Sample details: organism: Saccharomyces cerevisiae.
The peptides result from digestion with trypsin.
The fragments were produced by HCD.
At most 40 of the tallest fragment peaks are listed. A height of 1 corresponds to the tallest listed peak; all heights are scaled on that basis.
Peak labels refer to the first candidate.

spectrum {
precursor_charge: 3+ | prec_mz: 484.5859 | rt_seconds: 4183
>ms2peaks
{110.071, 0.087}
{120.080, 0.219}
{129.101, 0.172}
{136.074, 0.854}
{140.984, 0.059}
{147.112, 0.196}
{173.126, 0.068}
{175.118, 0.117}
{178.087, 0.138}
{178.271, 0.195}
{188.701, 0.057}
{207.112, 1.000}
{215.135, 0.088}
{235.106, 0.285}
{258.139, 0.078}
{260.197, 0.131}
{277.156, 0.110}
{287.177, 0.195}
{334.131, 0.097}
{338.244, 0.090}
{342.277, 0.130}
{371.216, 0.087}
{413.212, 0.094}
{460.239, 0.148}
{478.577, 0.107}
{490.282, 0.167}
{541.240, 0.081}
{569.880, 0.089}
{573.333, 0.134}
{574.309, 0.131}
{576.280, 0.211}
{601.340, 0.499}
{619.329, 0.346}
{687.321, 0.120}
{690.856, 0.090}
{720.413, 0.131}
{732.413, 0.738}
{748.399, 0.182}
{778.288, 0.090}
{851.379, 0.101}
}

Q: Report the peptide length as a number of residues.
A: The peptide has 11 residues.

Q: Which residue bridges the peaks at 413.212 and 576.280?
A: The two peaks differ by 163.068; this matches tyrosine (Y), residue mass 163.063.

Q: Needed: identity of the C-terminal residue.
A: Lysine, symbol K.

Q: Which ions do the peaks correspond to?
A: y1 +K (147.112) | y3 +HE (413.212) | y3^2+ (207.112) | y4 +Y (576.280) | y10^2+ (690.856) | b2 +AY (235.106) | b5 +RPL (601.340) | y1-H2O (129.101) | y5-NH3 (687.321) | parent-H2O^3+ (478.577) | H immonium (110.071) | F immonium (120.080) | Y immonium (136.074)

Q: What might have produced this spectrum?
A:
#1 AYRPLFQYHEK, 99%

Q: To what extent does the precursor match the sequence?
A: By calculation the m/z is 484.5859, which means an error of +0.1 ppm.

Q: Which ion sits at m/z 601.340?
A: m/z 601.340 = b5; the first 5 residues (AYRPL), charge 1+.

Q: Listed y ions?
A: y1, y3, y4 and y10.